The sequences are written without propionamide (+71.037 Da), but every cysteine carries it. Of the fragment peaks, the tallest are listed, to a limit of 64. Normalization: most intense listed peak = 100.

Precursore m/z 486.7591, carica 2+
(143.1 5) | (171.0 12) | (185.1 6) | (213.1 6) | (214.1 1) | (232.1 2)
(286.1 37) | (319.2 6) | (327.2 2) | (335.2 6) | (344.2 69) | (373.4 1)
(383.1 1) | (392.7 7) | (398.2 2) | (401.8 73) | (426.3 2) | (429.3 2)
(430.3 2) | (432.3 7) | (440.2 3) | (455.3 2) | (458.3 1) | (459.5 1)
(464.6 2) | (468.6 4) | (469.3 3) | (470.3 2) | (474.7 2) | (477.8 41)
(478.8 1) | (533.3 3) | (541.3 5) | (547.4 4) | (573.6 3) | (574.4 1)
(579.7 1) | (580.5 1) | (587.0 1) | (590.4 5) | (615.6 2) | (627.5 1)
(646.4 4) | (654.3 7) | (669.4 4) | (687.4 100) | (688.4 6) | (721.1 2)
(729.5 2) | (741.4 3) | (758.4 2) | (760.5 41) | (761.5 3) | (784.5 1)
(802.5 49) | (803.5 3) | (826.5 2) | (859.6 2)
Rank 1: GIDPGTLSGR (0.99)
PTMs: none; Calculated mass: 971.5036 Da; Intensity explained: 77%; Backbone bonds with an ion: 7 of 9; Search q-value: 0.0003; Order taken from the database: G1-I2, G9-R10
Peak annotations:
m/z 143.1: a2
m/z 171.0: b2
m/z 232.1: y2
m/z 286.1: b3
m/z 319.2: y3
m/z 344.2: y7^2
m/z 401.8: y8^2
m/z 432.3: y4
m/z 440.2: b5
m/z 477.8: precursor-18^2
m/z 533.3: y5
m/z 541.3: b6
m/z 590.4: y6
m/z 654.3: b7
m/z 669.4: y7-18
m/z 687.4: y7
m/z 688.4: y7 13C
m/z 741.4: b8
m/z 802.5: y8
m/z 803.5: y8 13C

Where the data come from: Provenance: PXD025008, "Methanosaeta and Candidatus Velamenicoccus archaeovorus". Sample conditions: run type: fraction series; organism: Methanosaeta and Candidatus Velamenicoccus archaeovorus (enrichment culture); material: cells; medium: methanogenic medium with limonene as carbon source; fraction: gel slice 10. Proteins were subjected to digestion with trypsin. How were the spectra acquired? On LTQ Orbitrap Velos, using CID. MS2 resolution: low (0.5 m/z tolerance).